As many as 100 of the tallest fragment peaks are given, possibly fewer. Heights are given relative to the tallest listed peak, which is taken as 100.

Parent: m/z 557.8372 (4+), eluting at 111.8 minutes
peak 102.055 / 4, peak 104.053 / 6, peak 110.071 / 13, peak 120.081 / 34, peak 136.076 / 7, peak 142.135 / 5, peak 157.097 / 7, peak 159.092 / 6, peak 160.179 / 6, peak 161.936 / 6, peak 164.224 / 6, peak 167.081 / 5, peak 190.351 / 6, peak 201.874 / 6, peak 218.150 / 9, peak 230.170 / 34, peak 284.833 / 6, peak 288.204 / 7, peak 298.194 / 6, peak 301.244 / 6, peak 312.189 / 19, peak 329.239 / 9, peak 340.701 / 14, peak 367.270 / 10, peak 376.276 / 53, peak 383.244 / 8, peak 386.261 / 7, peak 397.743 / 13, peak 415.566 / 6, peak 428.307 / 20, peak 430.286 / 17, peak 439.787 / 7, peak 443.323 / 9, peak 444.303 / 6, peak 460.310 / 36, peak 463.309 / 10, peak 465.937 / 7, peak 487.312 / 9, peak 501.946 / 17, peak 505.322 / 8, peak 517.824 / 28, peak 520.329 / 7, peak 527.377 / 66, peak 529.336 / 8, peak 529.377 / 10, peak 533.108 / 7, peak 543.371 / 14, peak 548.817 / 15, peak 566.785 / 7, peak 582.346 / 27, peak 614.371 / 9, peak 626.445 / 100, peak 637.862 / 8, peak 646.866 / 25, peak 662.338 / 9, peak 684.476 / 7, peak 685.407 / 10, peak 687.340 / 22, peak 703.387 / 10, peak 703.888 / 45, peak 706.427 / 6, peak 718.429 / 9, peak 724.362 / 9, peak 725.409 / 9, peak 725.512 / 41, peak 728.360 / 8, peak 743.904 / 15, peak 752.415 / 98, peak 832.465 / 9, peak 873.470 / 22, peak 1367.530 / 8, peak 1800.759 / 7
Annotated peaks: {"b4": 626.445, "y8(2+)": 752.415, "b3": 527.377, "y1": 376.276, "y7(2+)": 703.888, "b5": 725.512, "y3(2+)": 460.310, "cleaved tag": 230.170, "y4(2+)": 517.824, "y5(2+)": 582.346, "y6(2+)": 646.866, "b2": 428.307, "y8(3+)": 501.946, "y8-NH3(2+)": 743.904, "y2(2+)": 367.270, "b1": 329.239, "y6-H2O(2+)": 637.862, "W immonium": 159.092, "a1": 301.244, "E immonium": 102.055}
ID: [+229.1629]-VVVVVPNEEDWK[+229.1629]K[+229.1629]
Conf.: 0.99
PTMs: a TMT 6/10/11-plex tag on the N-terminus, a TMT 6/10/11-plex tag on K12 and a TMT 6/10/11-plex tag on K13 | Intensity explained: 56% | Backbone bonds with an ion: 12 of 12 | Taxon: Felis catus | Neutral mass: 2227.320 Da

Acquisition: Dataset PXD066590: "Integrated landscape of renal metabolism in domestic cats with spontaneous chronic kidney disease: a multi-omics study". The analysed material came from Felis catus. Recorded for this sample: material: kidney medulla. Proteins were digested with trypsin. Run on Orbitrap Fusion Lumos.